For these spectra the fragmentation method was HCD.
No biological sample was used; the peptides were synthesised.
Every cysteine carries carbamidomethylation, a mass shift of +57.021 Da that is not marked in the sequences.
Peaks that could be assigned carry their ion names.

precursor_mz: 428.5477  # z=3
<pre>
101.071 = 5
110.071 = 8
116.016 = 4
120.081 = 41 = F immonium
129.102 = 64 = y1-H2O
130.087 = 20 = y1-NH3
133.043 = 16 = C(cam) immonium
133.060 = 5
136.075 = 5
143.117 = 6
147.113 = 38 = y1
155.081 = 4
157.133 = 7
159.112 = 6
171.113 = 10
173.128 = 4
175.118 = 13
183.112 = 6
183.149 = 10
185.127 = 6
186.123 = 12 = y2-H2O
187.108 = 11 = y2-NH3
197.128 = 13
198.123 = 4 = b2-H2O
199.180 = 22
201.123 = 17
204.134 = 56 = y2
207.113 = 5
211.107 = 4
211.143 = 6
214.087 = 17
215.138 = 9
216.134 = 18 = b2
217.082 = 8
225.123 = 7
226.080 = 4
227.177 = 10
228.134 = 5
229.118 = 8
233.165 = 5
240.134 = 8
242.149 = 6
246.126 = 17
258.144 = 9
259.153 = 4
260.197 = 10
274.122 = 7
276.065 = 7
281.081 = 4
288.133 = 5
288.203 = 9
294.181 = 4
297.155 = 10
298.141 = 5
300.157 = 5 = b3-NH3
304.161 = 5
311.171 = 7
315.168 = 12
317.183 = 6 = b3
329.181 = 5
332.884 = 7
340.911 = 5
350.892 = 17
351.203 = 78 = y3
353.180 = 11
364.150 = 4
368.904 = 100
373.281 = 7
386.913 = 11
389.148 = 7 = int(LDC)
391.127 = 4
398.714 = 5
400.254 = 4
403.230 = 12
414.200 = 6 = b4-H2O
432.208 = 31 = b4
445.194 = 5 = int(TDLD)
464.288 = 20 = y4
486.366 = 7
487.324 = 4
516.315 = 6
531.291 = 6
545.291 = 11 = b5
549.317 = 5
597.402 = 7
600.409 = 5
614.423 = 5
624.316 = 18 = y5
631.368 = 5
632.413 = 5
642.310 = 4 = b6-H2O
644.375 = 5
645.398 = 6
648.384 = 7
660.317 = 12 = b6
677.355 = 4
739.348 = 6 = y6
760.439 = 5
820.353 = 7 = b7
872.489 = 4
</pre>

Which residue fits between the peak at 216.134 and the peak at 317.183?
The peaks are 101.049 apart, matching threonine (T) with residue mass 101.048.

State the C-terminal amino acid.
K = lysine.

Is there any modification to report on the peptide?
No reportable modification.

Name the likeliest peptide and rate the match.
SKTDLDCIFGK
Match probability: 99%